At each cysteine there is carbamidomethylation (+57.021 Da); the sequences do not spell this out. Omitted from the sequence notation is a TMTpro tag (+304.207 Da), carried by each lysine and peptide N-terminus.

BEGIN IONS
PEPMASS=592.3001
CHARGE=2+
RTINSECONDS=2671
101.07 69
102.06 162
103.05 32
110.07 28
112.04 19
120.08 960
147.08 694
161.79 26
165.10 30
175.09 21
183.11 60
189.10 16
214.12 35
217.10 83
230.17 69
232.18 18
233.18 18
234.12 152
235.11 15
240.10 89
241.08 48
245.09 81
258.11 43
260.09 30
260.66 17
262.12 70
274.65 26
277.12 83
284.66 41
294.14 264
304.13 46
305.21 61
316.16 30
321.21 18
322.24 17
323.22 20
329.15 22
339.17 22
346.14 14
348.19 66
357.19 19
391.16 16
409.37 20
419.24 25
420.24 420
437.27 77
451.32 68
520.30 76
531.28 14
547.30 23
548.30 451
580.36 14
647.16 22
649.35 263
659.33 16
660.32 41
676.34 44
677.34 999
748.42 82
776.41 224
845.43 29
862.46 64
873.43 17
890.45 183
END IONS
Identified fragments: 101.07 [immonium Q], 102.06 [immonium E], 120.08 [immonium F], 147.08 [y1], 214.12 [int VN], 234.12 [int NF-CO], 240.10 [int QE-H2O], 258.11 [int QE], 262.12 [int NF], 277.12 [y2-NH3], 294.14 [y2], 305.21 [cleaved tag], 391.16 [y3-NH3], 420.24 [b1], 520.30 [a2], 531.28 [b2-NH3], 548.30 [b2], 649.35 [a3], 659.33 [b3-H2O], 660.32 [b3-NH3], 677.34 [b3], 748.42 [a4], 776.41 [b4], 862.46 [a5], 873.43 [b5-NH3], 890.45 [b5]
Putative peptide: DQEVNFQ, 0.99
Modifications: only the fixed ones
Molecular formula: C45[13C]7H79N11[15N]2O18
Calculated mass: 1182.5842 Da
Mass error: +1.3 ppm
Share of listed intensity explained: 81%
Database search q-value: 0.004
Protein: Protein S100-A6 (S100A6, P06703)
Organism: Homo sapiens
Precursor neutral mass: 1182.586 Da
Termini: one end was not made by the enzyme
Stretches of unproven order: none

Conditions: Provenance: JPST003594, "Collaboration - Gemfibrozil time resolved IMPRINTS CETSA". The sample was prepared from Homo sapiens. The sample: strain: PC3; fraction: 18. Proteins were proteolysed with trypsin. Measured on Q Exactive (HCD).